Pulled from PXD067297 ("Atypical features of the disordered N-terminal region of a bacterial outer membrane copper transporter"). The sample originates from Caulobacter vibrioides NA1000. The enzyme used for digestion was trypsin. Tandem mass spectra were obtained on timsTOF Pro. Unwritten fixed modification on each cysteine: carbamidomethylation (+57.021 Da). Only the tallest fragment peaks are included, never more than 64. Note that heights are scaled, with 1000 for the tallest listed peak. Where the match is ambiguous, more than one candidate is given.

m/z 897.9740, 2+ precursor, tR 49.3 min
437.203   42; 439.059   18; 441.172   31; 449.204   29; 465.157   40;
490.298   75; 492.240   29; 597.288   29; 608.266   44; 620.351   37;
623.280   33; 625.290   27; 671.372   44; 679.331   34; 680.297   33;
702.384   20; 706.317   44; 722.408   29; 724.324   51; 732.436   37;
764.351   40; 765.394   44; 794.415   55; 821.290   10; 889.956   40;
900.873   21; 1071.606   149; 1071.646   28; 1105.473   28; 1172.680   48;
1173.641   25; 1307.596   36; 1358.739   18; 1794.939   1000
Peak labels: y(4)+ = 490.298; y(6)+ = 732.436; y(9)+ = 1071.606; y(11)+ = 1358.739; b(4)+ = 437.203; b(5)+ = 623.280; b(6)+ = 724.324; b(6)-H2O+ = 706.317
Interpretation: (pyro)-QPLDWTPELLEQSKK, high, 90%
Mass error: +7.5 ppm
Matched intensity: 20%
Cleavages seen: 5 of 14
Residues the ladder does not order: Q1-D4, P7-L9, L10-E11, Q12-K15